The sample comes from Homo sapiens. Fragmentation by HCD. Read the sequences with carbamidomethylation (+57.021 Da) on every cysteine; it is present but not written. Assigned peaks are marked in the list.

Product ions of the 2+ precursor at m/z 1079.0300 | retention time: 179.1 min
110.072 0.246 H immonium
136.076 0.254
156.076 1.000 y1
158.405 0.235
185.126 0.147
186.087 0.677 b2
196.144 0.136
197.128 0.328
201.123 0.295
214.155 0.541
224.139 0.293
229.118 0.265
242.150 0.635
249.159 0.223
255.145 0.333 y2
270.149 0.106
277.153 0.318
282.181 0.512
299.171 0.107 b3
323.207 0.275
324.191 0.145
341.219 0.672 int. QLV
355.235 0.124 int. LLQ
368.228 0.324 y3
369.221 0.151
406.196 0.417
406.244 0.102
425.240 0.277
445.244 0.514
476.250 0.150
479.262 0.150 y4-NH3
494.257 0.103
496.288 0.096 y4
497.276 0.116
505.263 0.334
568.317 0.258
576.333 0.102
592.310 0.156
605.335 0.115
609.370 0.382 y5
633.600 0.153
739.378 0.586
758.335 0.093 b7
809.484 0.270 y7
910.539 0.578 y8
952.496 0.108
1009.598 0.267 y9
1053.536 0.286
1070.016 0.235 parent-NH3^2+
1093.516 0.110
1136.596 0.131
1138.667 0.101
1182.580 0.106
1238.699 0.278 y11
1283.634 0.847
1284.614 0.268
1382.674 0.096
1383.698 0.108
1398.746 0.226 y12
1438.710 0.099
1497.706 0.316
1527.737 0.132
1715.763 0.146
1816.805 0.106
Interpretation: ANLSDEQCTQVTSLLQLVH at M+1 (confidence 0.65) / ANLSDEQ[+0.9840]CTQVTSLLQLVH (confidence 0.25)
The 1 Da shift has two readings: isotope or deamidation.
Protein's organism: Homo sapiens; Observed mass: 2156.045 Da (M+1 peak)